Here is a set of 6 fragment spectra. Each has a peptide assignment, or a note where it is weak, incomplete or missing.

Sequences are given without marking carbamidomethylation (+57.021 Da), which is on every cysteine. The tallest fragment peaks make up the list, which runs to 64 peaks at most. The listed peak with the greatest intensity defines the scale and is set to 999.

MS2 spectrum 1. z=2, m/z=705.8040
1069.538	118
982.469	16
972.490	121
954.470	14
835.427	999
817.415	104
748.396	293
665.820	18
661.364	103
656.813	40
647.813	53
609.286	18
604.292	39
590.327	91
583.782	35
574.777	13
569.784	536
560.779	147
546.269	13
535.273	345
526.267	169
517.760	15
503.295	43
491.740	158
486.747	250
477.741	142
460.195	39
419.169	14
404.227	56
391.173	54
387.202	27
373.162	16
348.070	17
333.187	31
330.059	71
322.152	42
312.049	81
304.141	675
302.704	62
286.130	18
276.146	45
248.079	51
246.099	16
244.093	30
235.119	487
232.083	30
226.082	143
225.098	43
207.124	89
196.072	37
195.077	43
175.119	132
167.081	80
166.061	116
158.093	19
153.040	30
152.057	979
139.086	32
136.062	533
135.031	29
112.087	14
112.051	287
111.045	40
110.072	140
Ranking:
1) SSS[Phospho]PHSSASVASAR: strong, 90%
2) S[Phospho]SSPHSSASVASAR: very weak, 5%
Ions assigned for the first candidate:
1069.538	118 "y11"
982.469	16 "unknown"
972.490	121 "y10"
954.470	14 "y10-H2O"
835.427	999 "y9"
817.415	104 "y9-H2O"
748.396	293 "y8"
665.820	18 "unknown"
661.364	103 "y7"
656.813	40 "precursor-H3PO4^2"
647.813	53 "unknown"
609.286	18 "unknown"
604.292	39 "unknown"
590.327	91 "y6"
583.782	35 "unknown"
574.777	13 "unknown"
569.784	536 "y12-H3PO4^2"
560.779	147 "unknown"
546.269	13 "unknown"
535.273	345 "y11^2"
526.267	169 "y11-H2O^2"
517.760	15 "unknown"
503.295	43 "y5"
491.740	158 "unknown"
486.747	250 "y10^2"
477.741	142 "y10-H2O^2"
460.195	39 "unknown"
419.169	14 "unknown"
404.227	56 "y4"
391.173	54 "unknown"
387.202	27 "y4-NH3"
373.162	16 "unknown"
348.070	17 "unknown"
333.187	31 "y3"
330.059	71 "unknown"
322.152	42 "int PHS"
312.049	81 "unknown"
304.141	675 "int PHS-H2O"
302.704	62 "unknown"
286.130	18 "unknown"
276.146	45 "unknown"
248.079	51 "unknown"
246.099	16 "unknown"
244.093	30 "b3-H3PO4"
235.119	487 "int PH"
232.083	30 "unknown"
226.082	143 "unknown"
225.098	43 "int HS"
207.124	89 "int PH-CO"
196.072	37 "unknown"
195.077	43 "unknown"
175.119	132 "y1"
167.081	80 "unknown"
166.061	116 "unknown"
158.093	19 "y1-NH3"
153.040	30 "unknown"
152.057	979 "unknown"
139.086	32 "unknown"
136.062	533 "unknown"
135.031	29 "unknown"
112.087	14 "imm(R-NH3)"
112.051	287 "unknown"
111.045	40 "unknown"
110.072	140 "imm(H)"

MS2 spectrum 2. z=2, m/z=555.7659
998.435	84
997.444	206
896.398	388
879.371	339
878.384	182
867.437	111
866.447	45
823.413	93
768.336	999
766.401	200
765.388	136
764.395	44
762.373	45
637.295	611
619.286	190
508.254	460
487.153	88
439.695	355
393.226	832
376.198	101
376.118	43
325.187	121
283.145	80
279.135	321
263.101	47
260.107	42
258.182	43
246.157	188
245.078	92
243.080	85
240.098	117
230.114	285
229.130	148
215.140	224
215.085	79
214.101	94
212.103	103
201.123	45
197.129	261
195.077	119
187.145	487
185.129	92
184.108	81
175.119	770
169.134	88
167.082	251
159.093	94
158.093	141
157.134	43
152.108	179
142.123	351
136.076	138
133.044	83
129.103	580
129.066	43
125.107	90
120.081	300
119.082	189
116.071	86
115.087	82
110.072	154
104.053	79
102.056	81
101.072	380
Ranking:
1) LTQMEDFAR: very strong, 99%
Ions assigned:
998.435	84 "unknown"
997.444	206 "y8"
896.398	388 "y7"
879.371	339 "y7-NH3"
878.384	182 "y7-H2O"
867.437	111 "unknown"
866.447	45 "unknown"
823.413	93 "unknown"
768.336	999 "y6"
766.401	200 "unknown"
765.388	136 "unknown"
764.395	44 "unknown"
762.373	45 "unknown"
637.295	611 "y5"
619.286	190 "y5-H2O"
508.254	460 "y4"
487.153	88 "unknown"
439.695	355 "y7-H2O^2"
393.226	832 "y3"
376.198	101 "y3-NH3"
376.118	43 "int MED"
325.187	121 "b3-H2O"
283.145	80 "unknown"
279.135	321 "unknown"
263.101	47 "unknown"
260.107	42 "int QM"
258.182	43 "unknown"
246.157	188 "y2"
245.078	92 "int ED"
243.080	85 "unknown"
240.098	117 "unknown"
230.114	285 "int TQ"
229.130	148 "y2-NH3"
215.140	224 "b2"
215.085	79 "unknown"
214.101	94 "unknown"
212.103	103 "int TQ-H2O"
201.123	45 "unknown"
197.129	261 "b2-H2O"
195.077	119 "unknown"
187.145	487 "a2"
185.129	92 "unknown"
184.108	81 "unknown"
175.119	770 "y1"
169.134	88 "unknown"
167.082	251 "unknown"
159.093	94 "unknown"
158.093	141 "y1-NH3"
157.134	43 "unknown"
152.108	179 "unknown"
142.123	351 "unknown"
136.076	138 "unknown"
133.044	83 "unknown"
129.103	580 "unknown"
129.066	43 "unknown"
125.107	90 "unknown"
120.081	300 "imm(F)"
119.082	189 "unknown"
116.071	86 "unknown"
115.087	82 "unknown"
110.072	154 "unknown"
104.053	79 "imm(M)"
102.056	81 "imm(E)"
101.072	380 "imm(Q)"

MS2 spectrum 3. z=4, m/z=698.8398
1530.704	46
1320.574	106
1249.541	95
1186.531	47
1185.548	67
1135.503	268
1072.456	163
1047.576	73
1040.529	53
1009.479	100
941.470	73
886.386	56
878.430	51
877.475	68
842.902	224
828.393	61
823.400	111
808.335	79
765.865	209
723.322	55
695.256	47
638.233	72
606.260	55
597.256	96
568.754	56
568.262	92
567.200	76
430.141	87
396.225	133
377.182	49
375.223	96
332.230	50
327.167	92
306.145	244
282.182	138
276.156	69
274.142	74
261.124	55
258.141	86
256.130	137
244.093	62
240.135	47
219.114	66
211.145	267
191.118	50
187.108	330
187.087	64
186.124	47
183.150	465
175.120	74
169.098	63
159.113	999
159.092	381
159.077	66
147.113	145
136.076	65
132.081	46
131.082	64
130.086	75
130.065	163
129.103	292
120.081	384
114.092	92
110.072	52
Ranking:
1) MKGYETLWVPGCDHAGISTQSVVEK: strong, 90%
Ions assigned:
1530.704	46 "y14"
1320.574	106 "unknown"
1249.541	95 "unknown"
1186.531	47 "unknown"
1185.548	67 "unknown"
1135.503	268 "unknown"
1072.456	163 "unknown"
1047.576	73 "y10"
1040.529	53 "unknown"
1009.479	100 "b8"
941.470	73 "unknown"
886.386	56 "unknown"
878.430	51 "unknown"
877.475	68 "y8"
842.902	224 "y16^2"
828.393	61 "unknown"
823.400	111 "b7"
808.335	79 "unknown"
765.865	209 "y14^2"
723.322	55 "unknown"
695.256	47 "unknown"
638.233	72 "int PGCDHA"
606.260	55 "unknown"
597.256	96 "unknown"
568.754	56 "unknown"
568.262	92 "unknown"
567.200	76 "int PGCDH"
430.141	87 "int PGCD"
396.225	133 "unknown"
377.182	49 "unknown"
375.223	96 "y3"
332.230	50 "unknown"
327.167	92 "unknown"
306.145	244 "unknown"
282.182	138 "unknown"
276.156	69 "y2"
274.142	74 "unknown"
261.124	55 "unknown"
258.141	86 "y2-H2O"
256.130	137 "unknown"
244.093	62 "unknown"
240.135	47 "unknown"
219.114	66 "unknown"
211.145	267 "unknown"
191.118	50 "unknown"
187.108	330 "unknown"
187.087	64 "unknown"
186.124	47 "unknown"
183.150	465 "unknown"
175.120	74 "unknown"
169.098	63 "unknown"
159.113	999 "unknown"
159.092	381 "imm(W)"
159.077	66 "unknown"
147.113	145 "y1"
136.076	65 "imm(Y)"
132.081	46 "unknown"
131.082	64 "unknown"
130.086	75 "y1-NH3"
130.065	163 "unknown"
129.103	292 "y1-H2O"
120.081	384 "unknown"
114.092	92 "unknown"
110.072	52 "imm(H)"

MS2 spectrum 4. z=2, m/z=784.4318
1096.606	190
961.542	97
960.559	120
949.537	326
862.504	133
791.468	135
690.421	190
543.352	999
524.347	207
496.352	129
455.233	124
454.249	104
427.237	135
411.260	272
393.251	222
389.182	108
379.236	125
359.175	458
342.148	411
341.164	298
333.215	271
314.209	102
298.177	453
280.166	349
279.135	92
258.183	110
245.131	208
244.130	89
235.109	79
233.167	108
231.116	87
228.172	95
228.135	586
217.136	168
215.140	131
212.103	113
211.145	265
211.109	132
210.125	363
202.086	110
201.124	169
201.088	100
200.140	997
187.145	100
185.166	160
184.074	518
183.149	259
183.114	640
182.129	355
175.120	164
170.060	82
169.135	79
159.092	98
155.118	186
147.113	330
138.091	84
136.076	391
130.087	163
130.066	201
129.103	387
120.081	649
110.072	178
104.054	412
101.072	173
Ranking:
1) QVMLFSATFPLSVK: very strong, 99%
Ions assigned:
1096.606	190 "y10"
961.542	97 "unknown"
960.559	120 "unknown"
949.537	326 "y9"
862.504	133 "y8"
791.468	135 "y7"
690.421	190 "y6"
543.352	999 "y5"
524.347	207 "unknown"
496.352	129 "unknown"
455.233	124 "b4-NH3"
454.249	104 "b4-H2O"
427.237	135 "unknown"
411.260	272 "unknown"
393.251	222 "unknown"
389.182	108 "unknown"
379.236	125 "unknown"
359.175	458 "b3"
342.148	411 "b3-NH3"
341.164	298 "b3-H2O"
333.215	271 "y3"
314.209	102 "unknown"
298.177	453 "int PLS"
280.166	349 "int PLS-H2O"
279.135	92 "unknown"
258.183	110 "unknown"
245.131	208 "int ML"
244.130	89 "unknown"
235.109	79 "int FS"
233.167	108 "unknown"
231.116	87 "int VM"
228.172	95 "y2-H2O"
228.135	586 "b2"
217.136	168 "int ML-CO"
215.140	131 "unknown"
212.103	113 "unknown"
211.145	265 "int PL"
211.109	132 "b2-NH3"
210.125	363 "b2-H2O"
202.086	110 "unknown"
201.124	169 "int LS"
201.088	100 "unknown"
200.140	997 "a2"
187.145	100 "unknown"
185.166	160 "unknown"
184.074	518 "unknown"
183.149	259 "int PL-CO"
183.114	640 "int LS-H2O"
182.129	355 "unknown"
175.120	164 "unknown"
170.060	82 "unknown"
169.135	79 "unknown"
159.092	98 "unknown"
155.118	186 "unknown"
147.113	330 "y1"
138.091	84 "unknown"
136.076	391 "unknown"
130.087	163 "y1-NH3"
130.066	201 "unknown"
129.103	387 "y1-H2O"
120.081	649 "imm(F)"
110.072	178 "unknown"
104.054	412 "imm(M)"
101.072	173 "a1"

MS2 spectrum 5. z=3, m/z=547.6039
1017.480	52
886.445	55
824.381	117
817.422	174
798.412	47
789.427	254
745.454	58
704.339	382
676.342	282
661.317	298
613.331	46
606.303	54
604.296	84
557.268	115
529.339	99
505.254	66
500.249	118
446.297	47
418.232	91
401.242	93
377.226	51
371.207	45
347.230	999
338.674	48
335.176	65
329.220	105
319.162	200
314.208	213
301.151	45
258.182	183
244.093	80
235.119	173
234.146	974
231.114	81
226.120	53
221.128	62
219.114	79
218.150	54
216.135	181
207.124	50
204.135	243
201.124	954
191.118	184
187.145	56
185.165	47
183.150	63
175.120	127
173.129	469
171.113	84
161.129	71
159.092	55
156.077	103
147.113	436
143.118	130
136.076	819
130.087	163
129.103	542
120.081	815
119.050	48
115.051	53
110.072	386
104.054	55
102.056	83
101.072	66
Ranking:
1) LRDDGFLYGGEVDGK: very strong, 99%
Ions assigned:
1017.480	52 "unknown"
886.445	55 "unknown"
824.381	117 "y8"
817.422	174 "b7"
798.412	47 "unknown"
789.427	254 "a7"
745.454	58 "unknown"
704.339	382 "b6"
676.342	282 "a6"
661.317	298 "y7"
613.331	46 "unknown"
606.303	54 "unknown"
604.296	84 "y6"
557.268	115 "b5"
529.339	99 "unknown"
505.254	66 "unknown"
500.249	118 "b4"
446.297	47 "unknown"
418.232	91 "y4"
401.242	93 "unknown"
377.226	51 "unknown"
371.207	45 "unknown"
347.230	999 "unknown"
338.674	48 "unknown"
335.176	65 "unknown"
329.220	105 "unknown"
319.162	200 "y3"
314.208	213 "unknown"
301.151	45 "y3-H2O"
258.182	183 "unknown"
244.093	80 "int GGE"
235.119	173 "unknown"
234.146	974 "unknown"
231.114	81 "unknown"
226.120	53 "unknown"
221.128	62 "unknown"
219.114	79 "unknown"
218.150	54 "unknown"
216.135	181 "unknown"
207.124	50 "unknown"
204.135	243 "y2"
201.124	954 "unknown"
191.118	184 "unknown"
187.145	56 "unknown"
185.165	47 "unknown"
183.150	63 "unknown"
175.120	127 "unknown"
173.129	469 "unknown"
171.113	84 "unknown"
161.129	71 "unknown"
159.092	55 "unknown"
156.077	103 "unknown"
147.113	436 "y1"
143.118	130 "unknown"
136.076	819 "imm(Y)"
130.087	163 "y1-NH3"
129.103	542 "y1-H2O"
120.081	815 "imm(F)"
119.050	48 "unknown"
115.051	53 "unknown"
110.072	386 "unknown"
104.054	55 "unknown"
102.056	83 "imm(E)"
101.072	66 "unknown"

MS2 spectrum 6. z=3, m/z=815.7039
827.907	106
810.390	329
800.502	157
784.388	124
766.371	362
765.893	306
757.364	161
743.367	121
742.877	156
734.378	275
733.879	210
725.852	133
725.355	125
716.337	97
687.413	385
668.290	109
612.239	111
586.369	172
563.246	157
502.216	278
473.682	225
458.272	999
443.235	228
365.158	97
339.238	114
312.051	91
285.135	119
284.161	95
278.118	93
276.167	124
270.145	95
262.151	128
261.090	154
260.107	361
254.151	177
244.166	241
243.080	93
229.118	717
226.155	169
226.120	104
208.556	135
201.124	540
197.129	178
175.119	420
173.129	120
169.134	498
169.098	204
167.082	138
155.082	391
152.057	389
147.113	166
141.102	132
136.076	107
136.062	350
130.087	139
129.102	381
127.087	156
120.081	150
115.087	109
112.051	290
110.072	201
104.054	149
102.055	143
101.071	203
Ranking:
1) VELGPVS[Phospho]TGS[Phospho]DADEQITKPVSR: moderate, 65%
2) VELGPVST[Phospho]GS[Phospho]DADEQITKPVSR: very weak, 15%
3) VELGPVS[Phospho]T[Phospho]GSDADEQITKPVSR: very weak, 5%
Ions assigned for the first candidate:
827.907	106 "unknown"
810.390	329 "unknown"
800.502	157 "y7"
784.388	124 "unknown"
766.371	362 "unknown"
765.893	306 "unknown"
757.364	161 "unknown"
743.367	121 "unknown"
742.877	156 "y14-H3PO4^2"
734.378	275 "unknown"
733.879	210 "unknown"
725.852	133 "unknown"
725.355	125 "unknown"
716.337	97 "unknown"
687.413	385 "y6"
668.290	109 "unknown"
612.239	111 "unknown"
586.369	172 "y5"
563.246	157 "unknown"
502.216	278 "unknown"
473.682	225 "unknown"
458.272	999 "y4"
443.235	228 "unknown"
365.158	97 "unknown"
339.238	114 "unknown"
312.051	91 "unknown"
285.135	119 "unknown"
284.161	95 "int PVS"
278.118	93 "unknown"
276.167	124 "unknown"
270.145	95 "unknown"
262.151	128 "y2"
261.090	154 "unknown"
260.107	361 "unknown"
254.151	177 "int GPV"
244.166	241 "unknown"
243.080	93 "unknown"
229.118	717 "b2"
226.155	169 "unknown"
226.120	104 "unknown"
208.556	135 "unknown"
201.124	540 "a2"
197.129	178 "unknown"
175.119	420 "y1"
173.129	120 "unknown"
169.134	498 "unknown"
169.098	204 "unknown"
167.082	138 "unknown"
155.082	391 "unknown"
152.057	389 "unknown"
147.113	166 "unknown"
141.102	132 "unknown"
136.076	107 "unknown"
136.062	350 "unknown"
130.087	139 "unknown"
129.102	381 "unknown"
127.087	156 "unknown"
120.081	150 "unknown"
115.087	109 "unknown"
112.051	290 "unknown"
110.072	201 "unknown"
104.054	149 "unknown"
102.055	143 "imm(E)"
101.071	203 "imm(Q)"

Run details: Species: Neurospora crassa. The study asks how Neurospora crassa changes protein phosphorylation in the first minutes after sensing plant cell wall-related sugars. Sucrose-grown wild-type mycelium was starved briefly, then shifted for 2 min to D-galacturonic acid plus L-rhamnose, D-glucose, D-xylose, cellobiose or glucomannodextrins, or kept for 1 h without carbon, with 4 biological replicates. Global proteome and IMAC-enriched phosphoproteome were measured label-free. Proteolysis: trypsin. These spectra were measured on Q Exactive.